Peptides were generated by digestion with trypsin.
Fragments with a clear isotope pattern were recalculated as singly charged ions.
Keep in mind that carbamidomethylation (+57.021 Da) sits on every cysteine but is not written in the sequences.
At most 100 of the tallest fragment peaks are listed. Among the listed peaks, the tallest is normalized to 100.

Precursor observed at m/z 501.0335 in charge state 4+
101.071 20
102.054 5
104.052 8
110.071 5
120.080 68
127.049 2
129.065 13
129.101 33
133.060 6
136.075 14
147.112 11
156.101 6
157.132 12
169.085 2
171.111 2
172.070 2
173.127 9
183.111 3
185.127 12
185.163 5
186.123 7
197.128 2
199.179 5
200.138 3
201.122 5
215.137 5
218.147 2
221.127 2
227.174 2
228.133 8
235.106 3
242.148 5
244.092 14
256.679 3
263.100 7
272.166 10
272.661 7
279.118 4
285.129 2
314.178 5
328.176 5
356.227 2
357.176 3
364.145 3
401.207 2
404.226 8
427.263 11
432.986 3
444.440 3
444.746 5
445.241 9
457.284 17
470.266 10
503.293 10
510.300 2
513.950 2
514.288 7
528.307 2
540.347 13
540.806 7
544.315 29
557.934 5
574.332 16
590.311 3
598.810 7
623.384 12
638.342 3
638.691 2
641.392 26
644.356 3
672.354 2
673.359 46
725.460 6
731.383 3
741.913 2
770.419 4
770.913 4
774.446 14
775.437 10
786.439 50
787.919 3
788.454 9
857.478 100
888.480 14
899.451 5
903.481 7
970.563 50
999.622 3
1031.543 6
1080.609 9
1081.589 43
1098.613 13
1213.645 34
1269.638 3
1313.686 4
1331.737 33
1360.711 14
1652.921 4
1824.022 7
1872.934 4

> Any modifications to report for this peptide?
No.

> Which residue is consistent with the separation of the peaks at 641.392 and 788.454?
The difference is 147.062, which corresponds to phenylalanine (F), residue mass 147.068.

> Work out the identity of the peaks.
ion	m/z
a2	101.071
imm E	102.054
imm F	120.080
b2	129.065
internal LA-CO	157.132
internal LA	185.127
internal GK	186.123
internal LT-H2O	197.128
internal IL-CO	199.179
internal LT	215.137
internal IL	227.174
internal FD-CO	235.106
internal QL	242.148
internal DQ	244.092
internal FD	263.100
y5^2+	272.661
b4	314.178
y6-H2O^2+	328.176
internal GGKI	356.227
internal DQL	357.176
internal TFD	364.145
b5	427.263
y4	457.284
b6	540.347
y10-H2O^2+	540.806
y5	544.315
y11-NH3^2+	598.810
b7-H2O	623.384
b7	641.392
y12-NH3^2+	672.354
y6	673.359
y13^2+	731.383
y7	786.439
y14^2+	787.919
b8	788.454
y8	857.478
b9	903.481
y9	970.563
b10	1031.543
y10-H2O	1080.609
y10-NH3	1081.589
y10	1098.613
y11	1213.645
y12	1360.711

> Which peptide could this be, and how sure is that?
AGGKILTFDQLALESPKGR
Confidence in the match: 0.99

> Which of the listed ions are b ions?
b2, b4, b5, b6, b7, b8, b9 and b10.

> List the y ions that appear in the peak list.
y4, y5, y6, y7, y8, y9, y10, y11, y12, y13 and y14.

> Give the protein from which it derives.
Large ribosomal subunit protein eL18 (Rpl18, P35980, Mus musculus), residues 116 to 134.

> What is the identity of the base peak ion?
That's y8 at m/z 857.478, in other words the last 8 residues (ALESPKGR), charge 1+.